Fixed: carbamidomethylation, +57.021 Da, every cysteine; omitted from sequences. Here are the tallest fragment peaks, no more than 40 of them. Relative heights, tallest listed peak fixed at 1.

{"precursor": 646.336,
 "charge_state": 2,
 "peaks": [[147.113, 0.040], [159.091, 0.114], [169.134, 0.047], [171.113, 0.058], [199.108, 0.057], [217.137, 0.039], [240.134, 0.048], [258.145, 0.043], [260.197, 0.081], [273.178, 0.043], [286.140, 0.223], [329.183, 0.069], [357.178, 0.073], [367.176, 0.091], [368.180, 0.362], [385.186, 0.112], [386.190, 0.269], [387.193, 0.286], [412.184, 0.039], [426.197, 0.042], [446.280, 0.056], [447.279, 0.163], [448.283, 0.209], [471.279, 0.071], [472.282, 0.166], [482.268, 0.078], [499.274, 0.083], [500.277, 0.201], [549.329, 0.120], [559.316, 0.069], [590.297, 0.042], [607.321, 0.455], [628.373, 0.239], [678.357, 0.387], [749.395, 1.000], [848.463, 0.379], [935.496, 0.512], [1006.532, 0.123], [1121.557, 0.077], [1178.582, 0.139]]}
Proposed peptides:
#1 LGDASVAAPFTSR	99%
Mods: none
Calculated monoisotopic mass: 1290.6568 Da
Backbone bonds with an ion: 8 of 12
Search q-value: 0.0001
Neutral mass: 1290.657 Da
Order not fixed by the main ion series: P9-R13
Matched peaks: 749.395: y7, 935.496: y9, 607.321: y5, 678.357: y6, 848.463: y8, 286.140: b3, 1178.582: y12, 1006.532: y10, 1121.557: y11, 357.178: b4, 329.183: a4, 171.113: b2, 240.134: int. AAP, 258.145: a3, 426.197: b5-H2O, 590.297: y5-NH3

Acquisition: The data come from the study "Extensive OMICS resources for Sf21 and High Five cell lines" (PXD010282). Organisms in this study: Spodoptera frugiperda and Trichoplusia ni. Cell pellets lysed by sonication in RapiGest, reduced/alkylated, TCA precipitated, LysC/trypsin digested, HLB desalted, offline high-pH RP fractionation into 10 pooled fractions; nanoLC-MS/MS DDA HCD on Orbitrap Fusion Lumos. Sample conditions: strain: High Five; material: cells; extract: tryptic peptides, high pH reversed-phase prefractionated; method: MaxQuant Andromeda peak list, HCD FTMS. The proteins were cleaved with trypsin. The software merged each recognised isotope cluster into one peak at charge 1.